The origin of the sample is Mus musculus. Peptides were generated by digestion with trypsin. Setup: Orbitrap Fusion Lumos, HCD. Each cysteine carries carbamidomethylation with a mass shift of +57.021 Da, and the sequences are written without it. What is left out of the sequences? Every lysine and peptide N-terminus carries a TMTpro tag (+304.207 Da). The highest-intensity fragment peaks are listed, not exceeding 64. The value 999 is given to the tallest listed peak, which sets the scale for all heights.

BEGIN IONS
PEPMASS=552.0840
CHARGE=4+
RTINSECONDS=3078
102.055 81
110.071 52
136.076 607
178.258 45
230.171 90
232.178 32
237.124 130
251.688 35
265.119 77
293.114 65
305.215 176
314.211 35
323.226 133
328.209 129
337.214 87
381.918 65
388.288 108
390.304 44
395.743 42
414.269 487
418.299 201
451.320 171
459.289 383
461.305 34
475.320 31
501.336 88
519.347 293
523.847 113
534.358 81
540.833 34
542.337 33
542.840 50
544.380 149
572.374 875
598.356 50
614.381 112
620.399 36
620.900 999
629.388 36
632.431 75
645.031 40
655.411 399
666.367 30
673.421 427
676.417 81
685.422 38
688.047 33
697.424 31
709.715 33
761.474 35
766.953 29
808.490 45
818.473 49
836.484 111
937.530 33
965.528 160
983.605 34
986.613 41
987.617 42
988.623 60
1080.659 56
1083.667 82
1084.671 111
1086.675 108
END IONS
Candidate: PGITYEPPKYK
Confidence: almost certain, 99%
Competing matches: none
Mods: only the fixed ones
Molecular formula: C86[13C]21H168N16[15N]6O26
Precursor error: +1.9 ppm
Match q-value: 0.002
Protein: Myosin-binding protein C, cardiac-type (Mybpc3, O70468)
Position in protein: 1159-1169
Order not fixed by the main ion series: P1-G2
Assigned peaks: 102.055 is immonium E | 136.076 is immonium Y | 237.124 is TY-CO internal | 265.119 is TY internal | 293.114 is YE internal | 305.215 is tag ion | 381.918 is y4+++ | 414.269 is y5+++ | 451.320 is y1 | 459.289 is b2 | 523.847 is y3++ | 544.380 is a3 | 572.374 is b3 | 614.381 is y2 | 620.900 is y5++ | 655.411 is b4-H2O | 673.421 is b4 | 676.417 is y6-H2O++ | 685.422 is y6++ | 766.953 is y7++ | 808.490 is a5 | 818.473 is b5-H2O | 836.484 is b5 | 937.530 is a6 | 965.528 is b6